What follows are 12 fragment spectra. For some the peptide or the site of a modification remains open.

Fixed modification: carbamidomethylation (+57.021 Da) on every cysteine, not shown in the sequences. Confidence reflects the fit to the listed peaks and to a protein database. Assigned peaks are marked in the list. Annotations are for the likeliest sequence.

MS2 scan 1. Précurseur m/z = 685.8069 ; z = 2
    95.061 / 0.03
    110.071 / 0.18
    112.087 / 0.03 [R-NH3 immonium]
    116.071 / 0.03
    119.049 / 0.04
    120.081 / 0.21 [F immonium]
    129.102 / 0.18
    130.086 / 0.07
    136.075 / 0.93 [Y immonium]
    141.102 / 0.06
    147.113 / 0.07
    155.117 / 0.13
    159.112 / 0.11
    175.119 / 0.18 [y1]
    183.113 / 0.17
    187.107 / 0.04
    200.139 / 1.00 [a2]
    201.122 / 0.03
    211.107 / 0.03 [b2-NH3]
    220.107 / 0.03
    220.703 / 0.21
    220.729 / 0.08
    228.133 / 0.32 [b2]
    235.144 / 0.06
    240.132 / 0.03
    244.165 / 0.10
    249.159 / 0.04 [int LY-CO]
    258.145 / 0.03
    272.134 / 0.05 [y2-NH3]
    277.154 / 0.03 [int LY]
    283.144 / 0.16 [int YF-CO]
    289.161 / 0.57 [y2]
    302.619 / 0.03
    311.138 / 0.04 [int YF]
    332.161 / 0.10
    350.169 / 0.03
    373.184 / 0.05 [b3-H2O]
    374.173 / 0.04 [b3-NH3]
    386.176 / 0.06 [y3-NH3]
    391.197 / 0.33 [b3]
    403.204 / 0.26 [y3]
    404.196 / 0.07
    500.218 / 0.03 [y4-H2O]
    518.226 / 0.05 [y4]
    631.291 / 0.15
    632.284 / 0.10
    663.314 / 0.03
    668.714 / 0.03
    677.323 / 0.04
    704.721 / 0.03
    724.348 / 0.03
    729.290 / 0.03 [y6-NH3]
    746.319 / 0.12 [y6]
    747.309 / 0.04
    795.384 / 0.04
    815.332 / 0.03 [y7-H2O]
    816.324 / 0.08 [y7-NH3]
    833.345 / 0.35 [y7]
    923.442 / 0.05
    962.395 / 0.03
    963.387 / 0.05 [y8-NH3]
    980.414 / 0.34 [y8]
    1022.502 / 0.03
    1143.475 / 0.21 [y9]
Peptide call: NLYFSNNN[Deamidated]NNR (confidence 50%); else NLYFSNNNN[Deamidated]NR (confidence 30%); else NLYFSN[Deamidated]NNNNR (confidence 15%)

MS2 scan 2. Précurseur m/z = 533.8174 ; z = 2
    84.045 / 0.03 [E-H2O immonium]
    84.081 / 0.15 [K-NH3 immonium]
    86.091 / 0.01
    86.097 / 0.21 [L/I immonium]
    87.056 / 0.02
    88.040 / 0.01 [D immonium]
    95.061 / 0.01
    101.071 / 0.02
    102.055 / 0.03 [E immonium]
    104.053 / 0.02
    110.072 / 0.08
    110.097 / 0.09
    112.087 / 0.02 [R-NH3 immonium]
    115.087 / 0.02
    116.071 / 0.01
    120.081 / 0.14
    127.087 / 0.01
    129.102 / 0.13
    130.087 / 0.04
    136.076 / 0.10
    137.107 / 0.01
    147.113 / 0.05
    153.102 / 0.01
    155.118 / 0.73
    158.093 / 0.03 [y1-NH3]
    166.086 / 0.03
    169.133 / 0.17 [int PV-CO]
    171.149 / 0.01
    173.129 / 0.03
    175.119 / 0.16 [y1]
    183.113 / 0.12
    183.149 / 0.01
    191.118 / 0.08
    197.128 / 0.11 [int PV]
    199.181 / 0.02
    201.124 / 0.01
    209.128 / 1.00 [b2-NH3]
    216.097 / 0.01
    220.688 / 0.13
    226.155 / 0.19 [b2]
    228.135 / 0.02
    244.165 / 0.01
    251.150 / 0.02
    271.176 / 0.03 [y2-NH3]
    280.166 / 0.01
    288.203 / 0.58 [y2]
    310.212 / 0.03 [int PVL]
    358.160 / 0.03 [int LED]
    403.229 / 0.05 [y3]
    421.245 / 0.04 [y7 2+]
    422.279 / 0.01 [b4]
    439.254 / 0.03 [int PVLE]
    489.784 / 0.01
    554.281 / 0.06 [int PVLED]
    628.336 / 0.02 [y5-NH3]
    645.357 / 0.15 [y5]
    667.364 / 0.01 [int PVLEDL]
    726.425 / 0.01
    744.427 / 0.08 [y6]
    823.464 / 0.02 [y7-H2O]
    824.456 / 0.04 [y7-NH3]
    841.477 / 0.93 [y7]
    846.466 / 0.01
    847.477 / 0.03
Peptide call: [Delta:H(2)C(2)]-AKPVLEDLR (confidence 80%)

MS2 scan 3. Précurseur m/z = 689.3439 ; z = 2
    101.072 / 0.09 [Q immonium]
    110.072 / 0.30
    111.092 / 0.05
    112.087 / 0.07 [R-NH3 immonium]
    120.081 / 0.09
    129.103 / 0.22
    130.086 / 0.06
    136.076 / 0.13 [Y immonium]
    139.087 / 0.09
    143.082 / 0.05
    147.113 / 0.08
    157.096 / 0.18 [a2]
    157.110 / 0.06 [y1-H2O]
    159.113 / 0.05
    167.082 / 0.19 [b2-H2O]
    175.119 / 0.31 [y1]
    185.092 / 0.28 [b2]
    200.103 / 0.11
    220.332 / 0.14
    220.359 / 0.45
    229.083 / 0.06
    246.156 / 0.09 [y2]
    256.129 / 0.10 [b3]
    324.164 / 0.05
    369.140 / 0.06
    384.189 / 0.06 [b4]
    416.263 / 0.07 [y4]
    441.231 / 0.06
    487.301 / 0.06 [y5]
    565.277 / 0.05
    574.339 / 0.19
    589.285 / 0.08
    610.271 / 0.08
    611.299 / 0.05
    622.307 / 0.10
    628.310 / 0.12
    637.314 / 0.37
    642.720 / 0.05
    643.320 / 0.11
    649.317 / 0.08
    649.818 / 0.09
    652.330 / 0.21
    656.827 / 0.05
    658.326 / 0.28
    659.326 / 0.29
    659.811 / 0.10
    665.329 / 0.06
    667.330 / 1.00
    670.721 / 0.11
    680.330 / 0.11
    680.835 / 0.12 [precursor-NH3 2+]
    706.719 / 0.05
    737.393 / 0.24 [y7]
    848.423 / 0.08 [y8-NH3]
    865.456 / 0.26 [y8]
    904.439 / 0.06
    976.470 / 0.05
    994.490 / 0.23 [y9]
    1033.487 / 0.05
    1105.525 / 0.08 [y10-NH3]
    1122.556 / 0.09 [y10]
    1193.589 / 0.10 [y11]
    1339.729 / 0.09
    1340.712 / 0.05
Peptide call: [Acetyl]-AAAQEQYSAAVAR (confidence 80%)

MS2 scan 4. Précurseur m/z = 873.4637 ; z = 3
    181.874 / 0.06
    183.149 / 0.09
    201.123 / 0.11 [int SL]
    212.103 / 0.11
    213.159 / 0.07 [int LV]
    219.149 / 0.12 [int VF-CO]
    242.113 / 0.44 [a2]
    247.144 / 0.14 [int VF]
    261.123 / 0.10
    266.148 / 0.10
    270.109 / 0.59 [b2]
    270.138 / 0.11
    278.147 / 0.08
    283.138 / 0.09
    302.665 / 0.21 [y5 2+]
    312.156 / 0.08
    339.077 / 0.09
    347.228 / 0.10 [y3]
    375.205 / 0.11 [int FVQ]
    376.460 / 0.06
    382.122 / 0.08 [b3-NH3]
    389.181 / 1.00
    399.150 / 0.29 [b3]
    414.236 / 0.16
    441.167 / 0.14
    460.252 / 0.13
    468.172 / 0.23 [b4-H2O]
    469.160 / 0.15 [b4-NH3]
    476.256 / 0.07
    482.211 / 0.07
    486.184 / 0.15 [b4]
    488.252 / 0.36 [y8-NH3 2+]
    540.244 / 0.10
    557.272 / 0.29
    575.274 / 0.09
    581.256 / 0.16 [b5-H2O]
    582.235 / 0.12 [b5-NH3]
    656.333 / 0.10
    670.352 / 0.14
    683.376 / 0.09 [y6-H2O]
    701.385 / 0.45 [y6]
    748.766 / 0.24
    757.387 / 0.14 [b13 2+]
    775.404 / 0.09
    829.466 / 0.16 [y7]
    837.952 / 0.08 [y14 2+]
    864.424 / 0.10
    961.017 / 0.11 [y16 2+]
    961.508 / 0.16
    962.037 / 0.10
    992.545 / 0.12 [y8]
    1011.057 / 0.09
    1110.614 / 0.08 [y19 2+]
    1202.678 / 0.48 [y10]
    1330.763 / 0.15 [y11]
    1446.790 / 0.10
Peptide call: [Delta:H(2)C(2)]-NEESLVFVQTDKPIYKPEQTVK (confidence 80%)

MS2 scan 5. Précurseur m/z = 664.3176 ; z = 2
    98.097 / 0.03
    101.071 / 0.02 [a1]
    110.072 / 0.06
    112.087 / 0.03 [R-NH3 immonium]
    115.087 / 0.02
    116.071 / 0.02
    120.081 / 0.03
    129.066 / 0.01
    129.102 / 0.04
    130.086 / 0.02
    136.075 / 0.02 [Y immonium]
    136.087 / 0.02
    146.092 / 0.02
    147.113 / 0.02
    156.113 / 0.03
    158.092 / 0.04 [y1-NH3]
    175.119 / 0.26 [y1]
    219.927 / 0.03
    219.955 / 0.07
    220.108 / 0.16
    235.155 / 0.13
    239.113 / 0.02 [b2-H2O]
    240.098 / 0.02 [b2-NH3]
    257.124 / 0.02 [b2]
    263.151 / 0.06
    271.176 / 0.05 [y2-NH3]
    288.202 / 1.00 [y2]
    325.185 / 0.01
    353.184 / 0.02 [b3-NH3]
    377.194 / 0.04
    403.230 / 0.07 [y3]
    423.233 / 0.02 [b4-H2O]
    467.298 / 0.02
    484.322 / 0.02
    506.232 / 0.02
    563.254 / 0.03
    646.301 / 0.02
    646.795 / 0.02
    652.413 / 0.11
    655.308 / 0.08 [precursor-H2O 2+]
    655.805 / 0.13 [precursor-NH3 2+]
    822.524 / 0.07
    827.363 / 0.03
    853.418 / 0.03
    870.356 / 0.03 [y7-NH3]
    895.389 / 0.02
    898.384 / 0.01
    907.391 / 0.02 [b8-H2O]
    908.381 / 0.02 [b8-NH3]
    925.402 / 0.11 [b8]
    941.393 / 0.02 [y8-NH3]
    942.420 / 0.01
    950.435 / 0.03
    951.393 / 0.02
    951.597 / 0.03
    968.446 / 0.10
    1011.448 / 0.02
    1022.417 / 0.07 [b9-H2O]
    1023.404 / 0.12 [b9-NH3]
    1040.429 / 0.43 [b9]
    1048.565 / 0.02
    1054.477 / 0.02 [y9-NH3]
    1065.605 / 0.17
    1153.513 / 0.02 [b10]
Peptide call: QQLAPYSDDLR with a sodium ion in place of a proton (+21.982 Da) (unlocalised) (confidence 40%)

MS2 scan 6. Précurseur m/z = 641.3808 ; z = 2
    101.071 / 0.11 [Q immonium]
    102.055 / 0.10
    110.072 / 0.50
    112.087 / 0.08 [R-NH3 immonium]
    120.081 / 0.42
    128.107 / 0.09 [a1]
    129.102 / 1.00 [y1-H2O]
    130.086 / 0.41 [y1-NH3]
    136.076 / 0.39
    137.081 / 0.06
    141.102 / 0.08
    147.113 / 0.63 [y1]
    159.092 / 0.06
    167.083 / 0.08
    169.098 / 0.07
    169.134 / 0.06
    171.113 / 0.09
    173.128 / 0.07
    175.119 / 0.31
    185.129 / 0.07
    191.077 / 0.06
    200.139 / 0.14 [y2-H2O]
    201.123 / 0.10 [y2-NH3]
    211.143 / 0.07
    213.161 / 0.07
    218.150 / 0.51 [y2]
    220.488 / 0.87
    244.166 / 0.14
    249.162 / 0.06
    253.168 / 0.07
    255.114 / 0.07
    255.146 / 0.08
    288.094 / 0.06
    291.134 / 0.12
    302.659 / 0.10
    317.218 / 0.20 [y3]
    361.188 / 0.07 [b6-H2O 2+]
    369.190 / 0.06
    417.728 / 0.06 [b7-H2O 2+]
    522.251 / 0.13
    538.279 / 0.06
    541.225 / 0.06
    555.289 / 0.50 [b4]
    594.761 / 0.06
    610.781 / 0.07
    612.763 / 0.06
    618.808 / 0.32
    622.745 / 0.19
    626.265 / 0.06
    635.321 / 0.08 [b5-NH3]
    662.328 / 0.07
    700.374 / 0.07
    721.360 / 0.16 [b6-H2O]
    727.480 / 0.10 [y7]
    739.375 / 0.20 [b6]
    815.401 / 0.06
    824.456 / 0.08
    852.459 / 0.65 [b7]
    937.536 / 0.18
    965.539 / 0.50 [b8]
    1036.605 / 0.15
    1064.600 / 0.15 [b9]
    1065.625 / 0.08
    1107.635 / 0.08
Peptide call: [Acetyl]-LRQDPSLIVAK (confidence 55%)

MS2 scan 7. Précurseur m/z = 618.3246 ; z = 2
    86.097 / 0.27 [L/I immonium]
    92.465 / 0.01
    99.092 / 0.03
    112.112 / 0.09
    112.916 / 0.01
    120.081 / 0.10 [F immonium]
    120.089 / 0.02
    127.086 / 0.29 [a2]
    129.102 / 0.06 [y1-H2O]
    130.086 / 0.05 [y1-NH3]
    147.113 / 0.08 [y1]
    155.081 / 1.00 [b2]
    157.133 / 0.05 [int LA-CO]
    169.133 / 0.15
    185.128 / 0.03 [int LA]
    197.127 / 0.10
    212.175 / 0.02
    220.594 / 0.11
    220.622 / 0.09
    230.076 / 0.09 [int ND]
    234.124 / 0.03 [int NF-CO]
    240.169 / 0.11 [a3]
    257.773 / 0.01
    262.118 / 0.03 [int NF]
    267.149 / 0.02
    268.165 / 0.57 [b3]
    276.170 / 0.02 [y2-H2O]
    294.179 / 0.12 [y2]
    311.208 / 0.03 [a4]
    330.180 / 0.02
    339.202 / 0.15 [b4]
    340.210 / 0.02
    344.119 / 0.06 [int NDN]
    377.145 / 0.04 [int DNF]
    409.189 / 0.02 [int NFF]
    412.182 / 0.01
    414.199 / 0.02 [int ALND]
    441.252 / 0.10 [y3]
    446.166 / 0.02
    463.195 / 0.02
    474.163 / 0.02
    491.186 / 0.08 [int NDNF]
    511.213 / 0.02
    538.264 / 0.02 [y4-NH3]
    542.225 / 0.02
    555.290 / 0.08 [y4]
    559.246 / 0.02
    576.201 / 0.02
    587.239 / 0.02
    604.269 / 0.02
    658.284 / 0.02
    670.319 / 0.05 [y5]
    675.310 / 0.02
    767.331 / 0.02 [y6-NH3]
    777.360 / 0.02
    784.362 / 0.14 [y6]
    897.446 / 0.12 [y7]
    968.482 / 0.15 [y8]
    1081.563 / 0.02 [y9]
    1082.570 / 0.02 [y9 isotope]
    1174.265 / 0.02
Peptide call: [Delta:H(2)C(2)]-AGLALNDNFFK (confidence 90%)
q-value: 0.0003

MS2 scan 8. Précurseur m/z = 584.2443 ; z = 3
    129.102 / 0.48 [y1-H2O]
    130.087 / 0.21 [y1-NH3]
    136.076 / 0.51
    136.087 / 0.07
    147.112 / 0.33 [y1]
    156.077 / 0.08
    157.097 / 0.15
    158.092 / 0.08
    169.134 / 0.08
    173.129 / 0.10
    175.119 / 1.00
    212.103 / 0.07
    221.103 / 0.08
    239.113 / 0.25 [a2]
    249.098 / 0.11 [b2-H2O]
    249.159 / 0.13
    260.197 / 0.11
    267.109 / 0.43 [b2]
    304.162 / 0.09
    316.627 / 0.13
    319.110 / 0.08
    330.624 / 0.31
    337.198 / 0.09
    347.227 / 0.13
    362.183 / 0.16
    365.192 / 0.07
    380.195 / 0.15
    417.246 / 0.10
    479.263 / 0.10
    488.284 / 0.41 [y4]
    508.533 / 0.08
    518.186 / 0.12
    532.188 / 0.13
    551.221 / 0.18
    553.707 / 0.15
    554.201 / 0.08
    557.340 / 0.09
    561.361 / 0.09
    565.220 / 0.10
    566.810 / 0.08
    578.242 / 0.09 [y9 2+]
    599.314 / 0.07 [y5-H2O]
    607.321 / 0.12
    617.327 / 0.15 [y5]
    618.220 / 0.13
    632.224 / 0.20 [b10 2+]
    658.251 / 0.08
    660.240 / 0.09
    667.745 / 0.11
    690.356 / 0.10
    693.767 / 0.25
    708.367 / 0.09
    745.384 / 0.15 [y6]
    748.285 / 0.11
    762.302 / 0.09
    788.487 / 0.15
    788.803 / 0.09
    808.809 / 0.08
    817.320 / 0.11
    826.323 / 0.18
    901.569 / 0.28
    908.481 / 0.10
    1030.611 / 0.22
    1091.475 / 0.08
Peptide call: HESIEENEQEINNK and a calcium ion in place of two protons (+37.947 Da), position not fixed by the fragments (confidence 40%)

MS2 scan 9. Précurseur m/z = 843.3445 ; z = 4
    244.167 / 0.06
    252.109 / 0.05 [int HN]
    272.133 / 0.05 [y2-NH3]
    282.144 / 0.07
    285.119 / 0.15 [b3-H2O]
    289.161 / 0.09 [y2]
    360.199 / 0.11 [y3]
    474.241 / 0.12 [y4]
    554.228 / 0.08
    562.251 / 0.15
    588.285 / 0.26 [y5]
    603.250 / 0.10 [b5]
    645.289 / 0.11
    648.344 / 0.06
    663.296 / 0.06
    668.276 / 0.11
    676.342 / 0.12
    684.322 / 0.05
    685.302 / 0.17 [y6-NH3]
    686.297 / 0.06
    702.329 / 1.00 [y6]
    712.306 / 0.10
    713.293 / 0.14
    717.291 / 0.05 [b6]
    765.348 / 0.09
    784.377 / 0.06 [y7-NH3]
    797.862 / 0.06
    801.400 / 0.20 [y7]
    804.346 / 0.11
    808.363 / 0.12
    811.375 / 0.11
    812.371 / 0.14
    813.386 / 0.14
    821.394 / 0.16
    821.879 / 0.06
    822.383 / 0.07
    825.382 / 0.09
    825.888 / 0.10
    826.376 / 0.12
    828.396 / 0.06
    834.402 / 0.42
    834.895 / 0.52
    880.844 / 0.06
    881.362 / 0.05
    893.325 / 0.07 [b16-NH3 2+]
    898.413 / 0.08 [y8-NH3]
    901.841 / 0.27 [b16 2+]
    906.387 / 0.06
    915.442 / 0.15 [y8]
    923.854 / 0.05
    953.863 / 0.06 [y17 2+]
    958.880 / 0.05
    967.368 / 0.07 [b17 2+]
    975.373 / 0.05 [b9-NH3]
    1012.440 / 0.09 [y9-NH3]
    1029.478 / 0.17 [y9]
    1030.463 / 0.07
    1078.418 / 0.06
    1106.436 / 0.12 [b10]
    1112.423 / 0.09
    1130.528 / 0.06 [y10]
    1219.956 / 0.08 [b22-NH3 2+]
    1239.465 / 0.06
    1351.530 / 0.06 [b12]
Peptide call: NSTYHNSTSNMNINADMYGSTNNVNNNANR plus a calcium ion in place of two protons (+37.947 Da), site not determined (confidence 90%)

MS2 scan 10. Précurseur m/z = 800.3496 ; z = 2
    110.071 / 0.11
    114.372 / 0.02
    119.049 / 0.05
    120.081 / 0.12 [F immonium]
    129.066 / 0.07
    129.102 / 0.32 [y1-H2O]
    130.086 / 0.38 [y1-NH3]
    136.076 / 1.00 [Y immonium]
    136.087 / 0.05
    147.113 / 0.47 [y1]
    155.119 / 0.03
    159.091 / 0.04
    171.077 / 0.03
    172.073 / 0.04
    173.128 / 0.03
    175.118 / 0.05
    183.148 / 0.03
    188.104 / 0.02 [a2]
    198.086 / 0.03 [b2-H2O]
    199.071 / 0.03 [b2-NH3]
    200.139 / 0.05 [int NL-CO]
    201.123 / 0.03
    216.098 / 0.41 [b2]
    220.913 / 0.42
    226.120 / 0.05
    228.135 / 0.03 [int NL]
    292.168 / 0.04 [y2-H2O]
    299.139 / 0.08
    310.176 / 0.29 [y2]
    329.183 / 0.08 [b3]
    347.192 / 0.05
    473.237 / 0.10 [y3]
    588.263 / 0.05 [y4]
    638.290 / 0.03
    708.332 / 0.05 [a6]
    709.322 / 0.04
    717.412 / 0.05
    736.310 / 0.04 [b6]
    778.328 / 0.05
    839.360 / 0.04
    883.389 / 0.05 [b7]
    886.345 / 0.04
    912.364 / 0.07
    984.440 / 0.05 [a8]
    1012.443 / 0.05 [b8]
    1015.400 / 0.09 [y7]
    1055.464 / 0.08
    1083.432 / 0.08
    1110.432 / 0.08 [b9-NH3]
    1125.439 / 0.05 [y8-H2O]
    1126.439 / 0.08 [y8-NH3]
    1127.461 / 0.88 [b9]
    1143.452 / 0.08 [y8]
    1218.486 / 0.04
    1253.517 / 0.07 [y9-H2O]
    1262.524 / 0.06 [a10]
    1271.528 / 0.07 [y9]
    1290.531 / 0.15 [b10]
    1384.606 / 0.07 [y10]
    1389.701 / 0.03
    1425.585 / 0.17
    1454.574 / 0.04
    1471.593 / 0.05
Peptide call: TNLQQEFEDYYK plus a sodium ion in place of a proton (+21.982 Da), site not determined (confidence 90%)

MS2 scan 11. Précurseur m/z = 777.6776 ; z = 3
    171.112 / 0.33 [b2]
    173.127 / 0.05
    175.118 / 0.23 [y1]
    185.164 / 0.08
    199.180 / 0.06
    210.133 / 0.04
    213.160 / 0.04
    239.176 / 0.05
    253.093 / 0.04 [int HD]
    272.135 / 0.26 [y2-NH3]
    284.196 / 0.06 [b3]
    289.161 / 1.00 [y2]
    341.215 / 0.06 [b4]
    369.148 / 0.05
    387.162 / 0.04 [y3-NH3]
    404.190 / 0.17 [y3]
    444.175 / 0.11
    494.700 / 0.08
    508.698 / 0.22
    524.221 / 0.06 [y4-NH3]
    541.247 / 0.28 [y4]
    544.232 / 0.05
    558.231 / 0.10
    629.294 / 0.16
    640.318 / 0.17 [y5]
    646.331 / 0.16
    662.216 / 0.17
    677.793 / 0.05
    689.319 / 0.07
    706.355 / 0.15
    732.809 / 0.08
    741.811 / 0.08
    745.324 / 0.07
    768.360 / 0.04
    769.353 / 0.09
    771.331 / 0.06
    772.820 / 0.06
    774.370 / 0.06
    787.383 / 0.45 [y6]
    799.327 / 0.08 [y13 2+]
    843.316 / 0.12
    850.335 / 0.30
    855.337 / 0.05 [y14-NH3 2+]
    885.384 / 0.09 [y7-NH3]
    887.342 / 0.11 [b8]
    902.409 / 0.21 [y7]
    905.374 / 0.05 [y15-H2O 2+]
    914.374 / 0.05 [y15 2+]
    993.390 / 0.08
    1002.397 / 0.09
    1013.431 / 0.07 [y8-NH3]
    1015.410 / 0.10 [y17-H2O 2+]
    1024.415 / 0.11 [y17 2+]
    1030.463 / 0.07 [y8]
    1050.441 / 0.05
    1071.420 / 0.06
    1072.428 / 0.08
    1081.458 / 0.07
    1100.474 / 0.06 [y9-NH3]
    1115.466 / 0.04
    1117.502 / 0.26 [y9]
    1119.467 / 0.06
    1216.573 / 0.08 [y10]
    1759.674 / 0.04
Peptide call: GILGYTEDEVVSQDFVHDNR and a calcium ion in place of two protons (+37.947 Da), position not fixed by the fragments (confidence 90%)

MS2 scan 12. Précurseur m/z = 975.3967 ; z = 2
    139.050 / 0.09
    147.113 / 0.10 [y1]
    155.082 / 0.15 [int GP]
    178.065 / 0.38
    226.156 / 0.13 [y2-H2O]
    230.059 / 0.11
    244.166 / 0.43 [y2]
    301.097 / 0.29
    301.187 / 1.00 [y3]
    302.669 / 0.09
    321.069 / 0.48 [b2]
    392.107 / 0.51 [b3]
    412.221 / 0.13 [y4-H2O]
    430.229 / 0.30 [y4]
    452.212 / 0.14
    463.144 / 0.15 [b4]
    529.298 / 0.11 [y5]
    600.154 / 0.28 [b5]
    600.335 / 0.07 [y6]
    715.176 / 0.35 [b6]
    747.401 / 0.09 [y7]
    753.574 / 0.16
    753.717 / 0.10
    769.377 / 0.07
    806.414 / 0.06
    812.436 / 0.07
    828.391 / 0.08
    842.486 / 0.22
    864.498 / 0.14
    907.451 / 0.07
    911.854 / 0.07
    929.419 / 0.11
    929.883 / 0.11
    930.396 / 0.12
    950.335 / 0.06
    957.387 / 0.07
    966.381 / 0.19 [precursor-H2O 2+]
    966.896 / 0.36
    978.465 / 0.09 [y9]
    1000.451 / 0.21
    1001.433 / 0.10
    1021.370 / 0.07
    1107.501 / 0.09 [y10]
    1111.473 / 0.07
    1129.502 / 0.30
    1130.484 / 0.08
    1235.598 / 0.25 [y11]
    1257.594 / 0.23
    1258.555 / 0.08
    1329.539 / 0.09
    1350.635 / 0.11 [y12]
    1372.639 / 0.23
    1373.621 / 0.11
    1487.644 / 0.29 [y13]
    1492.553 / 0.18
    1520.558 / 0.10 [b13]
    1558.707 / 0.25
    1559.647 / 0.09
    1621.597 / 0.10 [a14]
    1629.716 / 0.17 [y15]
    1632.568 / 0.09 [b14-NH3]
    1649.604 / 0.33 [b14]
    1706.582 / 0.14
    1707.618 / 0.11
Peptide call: CCAADDKEACFAVEGPK with a sodium ion in place of a proton (+21.982 Da); the site is not settled (confidence 90%)

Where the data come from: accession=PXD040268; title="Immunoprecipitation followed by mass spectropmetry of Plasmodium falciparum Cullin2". This one is from Plasmodium falciparum 3D7. Conditions of this sample: material: asexual blood-stage parasites (saponin-isolated); genotype: PfCullin-2-cDDHA knock-in (HA-tagged); treatment: bait PfCullin-2-HA; extract: anti-HA immunoprecipitate. Protease for the digest: trypsin. Spectra were acquired by HCD fragmentation; the instrument was Q Exactive HF.